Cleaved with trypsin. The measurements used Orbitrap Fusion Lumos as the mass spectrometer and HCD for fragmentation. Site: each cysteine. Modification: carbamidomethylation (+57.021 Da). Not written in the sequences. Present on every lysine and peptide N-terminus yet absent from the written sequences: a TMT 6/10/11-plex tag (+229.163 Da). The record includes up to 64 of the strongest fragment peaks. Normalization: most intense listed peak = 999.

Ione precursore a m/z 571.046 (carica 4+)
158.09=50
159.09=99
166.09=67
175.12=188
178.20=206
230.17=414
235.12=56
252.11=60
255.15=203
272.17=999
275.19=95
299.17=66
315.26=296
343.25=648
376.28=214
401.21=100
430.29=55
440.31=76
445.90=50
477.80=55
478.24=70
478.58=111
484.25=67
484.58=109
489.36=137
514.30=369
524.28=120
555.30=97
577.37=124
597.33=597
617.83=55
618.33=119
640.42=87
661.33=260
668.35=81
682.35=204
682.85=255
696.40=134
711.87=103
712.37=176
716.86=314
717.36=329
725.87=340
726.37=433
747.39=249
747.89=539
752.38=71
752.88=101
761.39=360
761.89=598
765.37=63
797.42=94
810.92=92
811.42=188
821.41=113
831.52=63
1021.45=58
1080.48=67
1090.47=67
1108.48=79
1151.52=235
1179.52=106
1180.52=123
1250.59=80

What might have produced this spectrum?
IPHWERGEESAVM[Oxidation]LEPR
Match confidence: almost certain

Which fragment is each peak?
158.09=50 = y1-NH3
159.09=99 = immonium W
166.09=67 = ?
175.12=188 = y1
178.20=206 = ?
230.17=414 = cleaved tag
235.12=56 = internal-PH
252.11=60 = ?
255.15=203 = y2-NH3
272.17=999 = y2
275.19=95 = ?
299.17=66 = ?
315.26=296 = a1
343.25=648 = b1
376.28=214 = ?
401.21=100 = y3
430.29=55 = ?
440.31=76 = b2
445.90=50 = ?
477.80=55 = ?
478.24=70 = ?
478.58=111 = ?
484.25=67 = b10+++
484.58=109 = b10+++ isotope
489.36=137 = ?
514.30=369 = y4
524.28=120 = ?
555.30=97 = ?
577.37=124 = b3
597.33=597 = y5-CH4SO
617.83=55 = b8++
618.33=119 = ?
640.42=87 = ?
661.33=260 = y5
668.35=81 = ?
682.35=204 = b9++
682.85=255 = b9++ isotope
696.40=134 = y6-CH4SO
711.87=103 = ?
712.37=176 = ?
716.86=314 = b10-H2O++
717.36=329 = b10-H2O++ isotope
725.87=340 = b10++
726.37=433 = b10++ isotope
747.39=249 = ?
747.89=539 = ?
752.38=71 = b11-H2O++
752.88=101 = b11-H2O++ isotope
761.39=360 = b11++
761.89=598 = b11++ isotope
765.37=63 = ?
797.42=94 = ?
810.92=92 = b12++
811.42=188 = ?
821.41=113 = ?
831.52=63 = ?
1021.45=58 = ?
1080.48=67 = ?
1090.47=67 = ?
1108.48=79 = ?
1151.52=235 = ?
1179.52=106 = ?
1180.52=123 = ?
1250.59=80 = ?

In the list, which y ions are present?
y1, y2, y3, y4 and y5.

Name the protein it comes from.
Carboxypeptidase Q (Cpq, Q9WVJ3), residues 108 to 124.